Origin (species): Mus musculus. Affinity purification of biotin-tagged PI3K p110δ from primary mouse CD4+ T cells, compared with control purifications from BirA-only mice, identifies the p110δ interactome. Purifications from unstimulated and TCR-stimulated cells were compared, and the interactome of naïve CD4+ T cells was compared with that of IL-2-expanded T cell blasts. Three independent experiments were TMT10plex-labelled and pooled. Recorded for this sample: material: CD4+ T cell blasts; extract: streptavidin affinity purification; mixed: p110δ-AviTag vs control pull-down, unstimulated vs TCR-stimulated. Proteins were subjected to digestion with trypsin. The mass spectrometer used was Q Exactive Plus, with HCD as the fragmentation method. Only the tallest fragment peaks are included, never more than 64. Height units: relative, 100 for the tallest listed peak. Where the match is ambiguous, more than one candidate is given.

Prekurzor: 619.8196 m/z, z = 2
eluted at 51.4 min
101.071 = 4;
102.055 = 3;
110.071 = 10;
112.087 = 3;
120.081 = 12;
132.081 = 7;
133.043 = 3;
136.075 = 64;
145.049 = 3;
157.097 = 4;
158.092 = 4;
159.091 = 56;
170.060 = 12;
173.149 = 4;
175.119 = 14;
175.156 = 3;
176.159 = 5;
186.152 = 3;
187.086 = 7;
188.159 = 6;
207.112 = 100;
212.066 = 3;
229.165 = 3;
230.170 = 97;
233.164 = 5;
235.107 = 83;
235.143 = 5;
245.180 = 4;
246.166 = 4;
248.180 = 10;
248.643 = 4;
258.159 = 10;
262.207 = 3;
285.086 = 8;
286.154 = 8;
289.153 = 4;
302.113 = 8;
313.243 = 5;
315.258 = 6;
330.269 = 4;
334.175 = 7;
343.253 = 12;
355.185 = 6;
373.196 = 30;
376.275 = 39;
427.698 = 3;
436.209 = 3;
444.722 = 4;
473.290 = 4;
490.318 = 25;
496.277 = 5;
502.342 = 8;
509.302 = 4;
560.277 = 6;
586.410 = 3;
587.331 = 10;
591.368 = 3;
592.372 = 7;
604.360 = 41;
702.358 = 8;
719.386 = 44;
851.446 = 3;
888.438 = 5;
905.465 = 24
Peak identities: 376.275: y1 +K[TMT6plex], 490.318: y2 +N, 604.360: y3 +N, 719.386: y4 +D, 905.465: y5 +W, 235.107: b2 +AY, 334.175: b3 +V, 473.290: y2-NH3, 587.331: y3-NH3, 702.358: y4-NH3, 888.438: y5-NH3, 444.722: y5-NH3²⁺, 207.112: a2, 258.159: internal VW-CO, 286.154: internal VW, 302.113: internal WD, 136.075: imm Y, 159.091: imm W, 230.170: cleaved tag
Peptide matches: {"AYVWDNNK[TMT6plex]": "secure"}
Modified residues: a TMT 6/10/11-plex tag on K8
Chemical formula: C54[13C]4H84N13[15N]O16
Error: -3.9 ppm
Explained intensity: 70%
From protein: Acetyl-CoA carboxylase 1 (Acaca, Q5SWU9)
Position in protein: 2260-2267
Neutral mass: 1237.625 Da
Stretches of unproven order: A1-Y2